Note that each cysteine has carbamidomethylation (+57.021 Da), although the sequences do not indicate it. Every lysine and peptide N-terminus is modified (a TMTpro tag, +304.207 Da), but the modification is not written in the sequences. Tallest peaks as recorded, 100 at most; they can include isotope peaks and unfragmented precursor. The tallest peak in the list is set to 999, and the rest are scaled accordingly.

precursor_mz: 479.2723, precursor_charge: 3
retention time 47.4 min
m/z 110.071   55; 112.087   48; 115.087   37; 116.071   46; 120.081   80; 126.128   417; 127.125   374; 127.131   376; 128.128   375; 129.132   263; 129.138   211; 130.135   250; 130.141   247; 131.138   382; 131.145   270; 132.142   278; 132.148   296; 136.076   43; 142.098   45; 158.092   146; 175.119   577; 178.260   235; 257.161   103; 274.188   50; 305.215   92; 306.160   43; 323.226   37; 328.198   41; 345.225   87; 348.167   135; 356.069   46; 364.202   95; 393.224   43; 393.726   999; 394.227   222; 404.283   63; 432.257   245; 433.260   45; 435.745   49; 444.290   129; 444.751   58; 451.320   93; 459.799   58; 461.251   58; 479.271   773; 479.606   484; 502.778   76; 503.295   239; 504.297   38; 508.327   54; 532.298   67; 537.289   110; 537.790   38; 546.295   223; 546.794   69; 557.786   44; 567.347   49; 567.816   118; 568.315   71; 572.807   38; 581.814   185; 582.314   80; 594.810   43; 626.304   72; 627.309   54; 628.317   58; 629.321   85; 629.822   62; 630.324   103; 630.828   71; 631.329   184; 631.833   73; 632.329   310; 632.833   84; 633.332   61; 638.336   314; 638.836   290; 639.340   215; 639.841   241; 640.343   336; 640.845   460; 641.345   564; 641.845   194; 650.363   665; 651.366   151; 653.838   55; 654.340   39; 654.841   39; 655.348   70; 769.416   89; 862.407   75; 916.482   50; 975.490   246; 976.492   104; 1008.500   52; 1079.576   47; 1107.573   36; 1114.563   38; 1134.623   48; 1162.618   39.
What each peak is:
y1 +R 175.119
y2 +V 274.188
y3 +A 345.225
y4 +S 432.257
y5 +A 503.295
y6 +F 650.363
y8 +N[-17.0265]D 862.407
y9 +L 975.490
b4^2+ 393.726
b6^2+ +FA 502.778
b7^2+ +S 546.295
b8 +A 1162.618
b8^2+ 581.814
y1-17 158.092
y2-17 257.161
y3-17 328.198
b4-17 769.416
b5-17 916.482
b7-18^2+ 537.289
b8-18^2+ 572.807
a8 1134.623
p^3+ 479.271
imm R-17 112.087
imm F 120.081
tag ion 305.215
tag reporter 126.128
tag reporter 127.125
tag reporter 127.131
tag reporter 128.128
tag reporter 129.132
tag reporter 129.138
tag reporter 130.135
tag reporter 130.141
tag reporter 131.138
tag reporter 131.145
tag reporter 132.142
tag reporter 132.148
b4^2+ M+1 394.227
y4 M+1 433.260
p^3+ M+1 479.606
y5 M+1 504.297
b7-18^2+ M+1 537.790
b7^2+ M+1 546.794
b8^2+ M+1 582.314
y6 M+1 651.366
y9 M+1 976.492
Likeliest peptide: RLN[-17.0265]DFASAVR - leaning, 70%; alternatively other - doubtful, 30%
Neutral mass: 1434.795 Da

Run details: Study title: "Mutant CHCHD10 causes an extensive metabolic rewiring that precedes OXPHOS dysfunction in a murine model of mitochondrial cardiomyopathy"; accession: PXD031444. Sample: Mus musculus. Sample details: material: heart. Digest: trypsin. Instrument used: Orbitrap Fusion Lumos. Fragmentation used: HCD.